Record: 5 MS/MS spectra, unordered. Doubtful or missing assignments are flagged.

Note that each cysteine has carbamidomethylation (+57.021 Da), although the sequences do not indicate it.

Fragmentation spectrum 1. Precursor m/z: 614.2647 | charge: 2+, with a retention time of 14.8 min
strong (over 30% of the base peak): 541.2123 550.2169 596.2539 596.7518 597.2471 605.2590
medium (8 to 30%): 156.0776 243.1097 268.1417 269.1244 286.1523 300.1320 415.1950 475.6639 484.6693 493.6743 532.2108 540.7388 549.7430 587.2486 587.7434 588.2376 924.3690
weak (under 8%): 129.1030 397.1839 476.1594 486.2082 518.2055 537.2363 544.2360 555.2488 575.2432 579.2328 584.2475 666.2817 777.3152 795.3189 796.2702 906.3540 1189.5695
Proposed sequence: EREEEEQLK with a calcium ion in place of two protons (+37.947 Da) (unlocalised)
Estimated probability: 90%
Protein match: Gap junction alpha-3 protein (GJA3, Q9Y6H8)
Location: 108-116
Protein's organism: Homo sapiens
Peak identities: [(605.26, "precursor-H2O 2+"), (541.21, "b8 2+"), (484.67, "b7 2+"), (286.15, "b2"), (268.14, "b2-H2O"), (269.12, "b2-NH3"), (475.66, "b7-H2O 2+"), (540.74, "y8-H2O 2+"), (532.21, "b8-H2O 2+"), (549.74, "y8 2+"), (924.37, "y7-H2O"), (415.20, "b3"), (795.32, "y6-H2O"), (666.28, "y5-H2O"), (397.18, "b3-H2O"), (476.16, "b7-NH3 2+"), (129.10, "y1-H2O"), (544.24, "b4"), (537.24, "y4-H2O"), (555.25, "y4")]

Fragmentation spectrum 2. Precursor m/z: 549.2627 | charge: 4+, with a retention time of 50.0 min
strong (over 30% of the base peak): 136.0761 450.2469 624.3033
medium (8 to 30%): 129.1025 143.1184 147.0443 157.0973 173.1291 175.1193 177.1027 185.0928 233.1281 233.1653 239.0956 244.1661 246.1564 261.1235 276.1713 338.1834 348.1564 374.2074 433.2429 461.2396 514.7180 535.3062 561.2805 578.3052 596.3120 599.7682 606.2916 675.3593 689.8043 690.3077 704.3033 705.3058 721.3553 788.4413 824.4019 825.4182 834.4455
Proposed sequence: SPYLYPLYGLGELPQGFAR, carrying an iron(III) ion in place of three protons (+52.911 Da) at an undetermined site
Estimated probability: 90%
Peak identities: [(136.08, "imm(Y)"), (450.25, "y4"), (624.30, "b5"), (461.24, "b4"), (175.12, "y1"), (675.36, "y6"), (348.16, "b3"), (374.21, "int(PYL)"), (834.45, "b7"), (338.18, "y6 2+"), (596.31, "a5"), (578.31, "y5"), (261.12, "int(PY)"), (721.36, "b6"), (561.28, "y5-NH3"), (606.29, "b5-H2O"), (788.44, "y7"), (185.09, "b2"), (433.24, "a4"), (233.13, "int(PY-CO)"), (246.16, "y2"), (157.10, "a2")]

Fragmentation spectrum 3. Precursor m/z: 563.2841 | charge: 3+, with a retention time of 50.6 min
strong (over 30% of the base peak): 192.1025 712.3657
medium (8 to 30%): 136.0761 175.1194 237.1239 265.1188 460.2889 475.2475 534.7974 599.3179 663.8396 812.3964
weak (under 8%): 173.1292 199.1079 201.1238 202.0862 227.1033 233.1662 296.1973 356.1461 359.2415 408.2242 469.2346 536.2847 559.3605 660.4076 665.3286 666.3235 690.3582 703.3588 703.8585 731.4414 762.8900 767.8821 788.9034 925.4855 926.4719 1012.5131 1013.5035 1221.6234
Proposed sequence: YTPEEIAMATVTALR with a sodium ion in place of a proton (+21.982 Da) (unlocalised)
Estimated probability: 90%
Protein match: Fructose-bisphosphate aldolase C (ALDOC, P09972)
Location: 244-258
Protein's organism: Homo sapiens
Peak identities: [(712.37, "y13 2+"), (237.12, "a2"), (663.84, "y12 2+"), (136.08, "imm(Y)"), (599.32, "y11 2+"), (475.25, "y13 3+"), (460.29, "y4"), (175.12, "y1"), (265.12, "b2"), (173.13, "int(TV-CO)"), (559.36, "y5"), (201.12, "int(TV)"), (703.86, "y13-NH3 2+"), (199.11, "int(TP)"), (703.36, "y13-H2O 2+"), (660.41, "y6"), (762.89, "y14 2+"), (227.10, "int(PE)"), (731.44, "y7"), (359.24, "y3")]

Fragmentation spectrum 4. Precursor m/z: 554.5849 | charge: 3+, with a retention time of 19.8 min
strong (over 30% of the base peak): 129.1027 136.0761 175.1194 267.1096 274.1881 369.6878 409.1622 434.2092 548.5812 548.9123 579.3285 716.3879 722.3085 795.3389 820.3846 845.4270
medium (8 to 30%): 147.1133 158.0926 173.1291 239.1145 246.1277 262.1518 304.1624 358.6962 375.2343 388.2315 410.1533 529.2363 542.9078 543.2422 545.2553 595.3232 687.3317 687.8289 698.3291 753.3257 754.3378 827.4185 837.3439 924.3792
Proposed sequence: HEERQDEHGFISR, carrying a sodium ion in place of a proton (+21.982 Da) at an undetermined site
Estimated probability: 90%
Protein match: Alpha-crystallin B chain (CRYAB, P02511)
Location: 104-116
Protein's organism: Homo sapiens
Peak identities: [(548.91, "precursor-NH3 3+"), (175.12, "y1"), (795.34, "b6"), (434.21, "y7 2+"), (579.33, "y5"), (716.39, "y6"), (548.58, "precursor-H2O 3+"), (267.11, "b2"), (262.15, "y2"), (754.34, "y12-NH3 2+"), (158.09, "y1-NH3"), (239.11, "a2"), (375.23, "y3"), (358.70, "y6 2+"), (698.33, "y11 2+"), (529.24, "int(ERQD)")]

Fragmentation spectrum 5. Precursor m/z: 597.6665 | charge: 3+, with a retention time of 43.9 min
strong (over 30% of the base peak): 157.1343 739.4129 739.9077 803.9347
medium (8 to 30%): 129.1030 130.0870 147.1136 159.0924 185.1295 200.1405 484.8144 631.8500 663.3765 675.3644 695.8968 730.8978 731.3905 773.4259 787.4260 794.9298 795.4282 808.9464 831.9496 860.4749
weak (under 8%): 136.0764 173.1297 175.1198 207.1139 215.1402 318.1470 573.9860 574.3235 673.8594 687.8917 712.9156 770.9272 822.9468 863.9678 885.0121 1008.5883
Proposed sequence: ALESPERPFLAILGGAK + a sodium ion in place of a proton (+21.982 Da) (site open)
Estimated probability: 40%
Peak identities: [(803.93, "y15 2+"), (157.13, "a2"), (739.41, "y14 2+"), (185.13, "b2"), (695.90, "y13 2+"), (795.43, "y15-NH3 2+"), (787.43, "b15 2+"), (794.93, "y15-H2O 2+"), (147.11, "y1"), (860.47, "y16 2+"), (200.14, "y2-H2O"), (129.10, "y1-H2O"), (130.09, "y1-NH3"), (730.90, "y14-NH3 2+"), (673.86, "b12 2+"), (574.32, "y16 3+ 13C"), (822.95, "b16 2+"), (573.99, "y16 3+")]

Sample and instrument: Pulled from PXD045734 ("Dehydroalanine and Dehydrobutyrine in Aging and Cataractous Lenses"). Material from Homo sapiens was analysed. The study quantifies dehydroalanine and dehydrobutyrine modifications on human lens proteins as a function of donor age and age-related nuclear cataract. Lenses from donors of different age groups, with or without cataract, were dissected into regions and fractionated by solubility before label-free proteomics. Proteolysis: trypsin. Fragmentation: HCD; instrument: Q Exactive.